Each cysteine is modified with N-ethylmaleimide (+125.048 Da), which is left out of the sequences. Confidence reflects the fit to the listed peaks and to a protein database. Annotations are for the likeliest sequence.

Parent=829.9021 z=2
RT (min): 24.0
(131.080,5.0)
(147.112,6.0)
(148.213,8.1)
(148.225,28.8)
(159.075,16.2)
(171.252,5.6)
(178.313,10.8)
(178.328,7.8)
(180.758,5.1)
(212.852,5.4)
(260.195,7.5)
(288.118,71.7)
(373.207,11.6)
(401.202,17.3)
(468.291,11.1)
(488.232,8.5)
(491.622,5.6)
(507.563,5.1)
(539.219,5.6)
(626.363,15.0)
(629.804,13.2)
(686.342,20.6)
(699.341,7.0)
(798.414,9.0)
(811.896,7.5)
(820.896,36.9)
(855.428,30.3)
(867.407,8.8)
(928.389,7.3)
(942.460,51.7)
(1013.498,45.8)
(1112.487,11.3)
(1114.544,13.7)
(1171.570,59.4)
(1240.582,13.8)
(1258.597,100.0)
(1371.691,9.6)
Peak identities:
* 131.080 = a2
* 147.112 = y1
* 159.075 = b2
* 260.195 = y2
* 288.118 = b3
* 373.207 = a4
* 401.202 = b4
* 468.291 = y4
* 488.232 = b5
* 626.363 = y6
* 629.804 = y14 2+
* 686.342 = y15 2+
* 798.414 = y8
* 820.896 = p-H2O 2+
* 855.428 = y9
* 942.460 = y10
* 1013.498 = y11
* 1114.544 = y12
* 1171.570 = y13
* 1240.582 = y14-H2O
* 1258.597 = y14
* 1371.691 = y15
Suggested sequence: TGEISGTASGGDSAHALK 0.99
PTMs: none | Monoisotopic mass: 1657.7907 Da | Precursor error: -0.7 ppm | Intensity explained: 82%

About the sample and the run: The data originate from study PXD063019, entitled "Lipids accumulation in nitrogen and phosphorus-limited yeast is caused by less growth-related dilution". Organisms in this study: Yarrowia lipolytica and Rhodotorula toruloides. Sample details: strain: IFO0880; material: cells; method: label-free data-dependent acquisition, Orbitrap Fusion Lumos. Cleavage enzyme: trypsin. The method of fragmentation was HCD.